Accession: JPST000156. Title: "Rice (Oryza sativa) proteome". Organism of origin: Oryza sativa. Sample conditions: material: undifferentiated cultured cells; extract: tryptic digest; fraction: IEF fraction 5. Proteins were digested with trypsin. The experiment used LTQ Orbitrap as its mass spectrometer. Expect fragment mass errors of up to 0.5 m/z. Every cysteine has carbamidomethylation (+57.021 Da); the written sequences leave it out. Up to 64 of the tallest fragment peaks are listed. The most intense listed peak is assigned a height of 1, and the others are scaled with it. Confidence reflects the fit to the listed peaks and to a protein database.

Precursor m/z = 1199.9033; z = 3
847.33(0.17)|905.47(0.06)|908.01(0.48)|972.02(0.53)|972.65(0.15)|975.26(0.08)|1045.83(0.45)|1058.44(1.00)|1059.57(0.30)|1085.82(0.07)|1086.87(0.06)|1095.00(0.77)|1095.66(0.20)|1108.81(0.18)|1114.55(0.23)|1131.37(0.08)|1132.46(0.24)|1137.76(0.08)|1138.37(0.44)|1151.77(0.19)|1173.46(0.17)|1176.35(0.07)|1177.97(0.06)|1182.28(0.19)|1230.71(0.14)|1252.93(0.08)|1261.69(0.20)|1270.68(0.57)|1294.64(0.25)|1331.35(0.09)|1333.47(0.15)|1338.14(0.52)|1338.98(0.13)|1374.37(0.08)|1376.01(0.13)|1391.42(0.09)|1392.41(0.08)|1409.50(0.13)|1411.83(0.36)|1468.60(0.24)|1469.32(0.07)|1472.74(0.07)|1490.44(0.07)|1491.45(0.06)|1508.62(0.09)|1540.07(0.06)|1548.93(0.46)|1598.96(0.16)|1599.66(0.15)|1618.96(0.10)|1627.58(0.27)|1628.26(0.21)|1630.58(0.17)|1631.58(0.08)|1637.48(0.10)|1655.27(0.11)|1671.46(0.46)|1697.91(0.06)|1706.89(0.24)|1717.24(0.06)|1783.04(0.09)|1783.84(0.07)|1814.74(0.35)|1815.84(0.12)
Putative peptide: GQASGTCNFSGAASIVFKPSPSICDPNPSWCVAK
Confidence in the match: 99%
Formula: C155H237N43O50S3 | Calculated mass: 3596.6487 Da | Precursor mass error: +10.9 ppm | Cleavages seen: 19 of 33 | Precursor neutral mass: 3596.688 Da | Stretches of unproven order: G1-Q2, C7-N8, G11-A12, A13-S14, P19-S20, P21-I23, P26-N27, P28-K34
Peak annotations: y9 (1058.44), y19 2+ (1095.00), b25 2+ (1270.68), y17 2+ (972.02), y25 2+ (1338.14), y16 2+ (908.01), y28 2+ (1548.93), y31 2+ (1671.46), y18 2+ (1045.83), b12 (1138.37), y26 2+ (1411.83), y16 (1814.74), y9 iso1 (1059.57), y30 2+ (1627.58), y24 2+ (1294.64), y32 2+ (1706.89), y27 2+ or b29 2+ (1468.60), y31 3+ (1114.55), b25-H2O 2+ (1261.69), y20 2+ (1151.77), y7 (847.33), y14 (1630.58), y10 (1173.46), y29 2+ (1599.66), y11 (1333.47), y22 2+ (1230.71), b15 (1409.50), b27 2+ (1376.01), y16 iso1 (1815.84), b16 (1508.62), y14 iso1 (1631.58), b33-H2O 2+ (1717.24), b9-H2O (905.47), y32-H2O 2+ (1697.91)